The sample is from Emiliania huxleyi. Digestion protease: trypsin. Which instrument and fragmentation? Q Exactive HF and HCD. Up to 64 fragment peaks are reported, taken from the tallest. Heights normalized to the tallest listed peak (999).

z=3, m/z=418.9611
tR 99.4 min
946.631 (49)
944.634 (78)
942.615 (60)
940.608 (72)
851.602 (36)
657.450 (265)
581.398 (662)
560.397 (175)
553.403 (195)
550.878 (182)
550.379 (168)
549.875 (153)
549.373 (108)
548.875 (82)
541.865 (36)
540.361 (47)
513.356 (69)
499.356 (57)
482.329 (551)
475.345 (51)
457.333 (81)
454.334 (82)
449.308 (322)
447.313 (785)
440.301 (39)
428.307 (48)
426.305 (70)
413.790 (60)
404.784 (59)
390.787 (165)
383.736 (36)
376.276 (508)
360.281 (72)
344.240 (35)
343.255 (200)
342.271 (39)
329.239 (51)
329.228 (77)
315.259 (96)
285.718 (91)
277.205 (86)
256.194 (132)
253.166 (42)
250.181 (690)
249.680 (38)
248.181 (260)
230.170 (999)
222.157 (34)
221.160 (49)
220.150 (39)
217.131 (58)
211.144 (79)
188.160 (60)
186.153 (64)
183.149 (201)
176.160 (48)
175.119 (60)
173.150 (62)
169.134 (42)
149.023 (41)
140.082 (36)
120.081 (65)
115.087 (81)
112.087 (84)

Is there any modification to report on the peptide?
Yes, modified as follows: a TMT 6/10/11-plex tag on the N-terminus and a TMT 6/10/11-plex tag on K7.

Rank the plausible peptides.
{"(tmt)-IRVPLAK(tmt)": "98%"}

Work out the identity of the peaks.
112.09 -> imm R-17, 183.15 -> int PL-28, 211.14 -> int PL, 230.17 -> tag ion, 250.18 -> b2^2+, 315.26 -> a1, 329.23 -> y4^2+, 343.26 -> b1, 376.28 -> y1, 404.78 -> b5^2+, 440.30 -> b6^2+, 447.31 -> y2, 482.33 -> b2-17, 499.36 -> b2, 560.40 -> y3, 581.40 -> b3-17, 657.45 -> y4

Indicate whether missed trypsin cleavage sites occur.
The chain stayed uncut after R2, which makes 1.

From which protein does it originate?
threonine ammonia-lyase (EMIHUDRAFT_455163, R1FKS7), residues 23 to 29 (not unique: other genes encoding it, 4).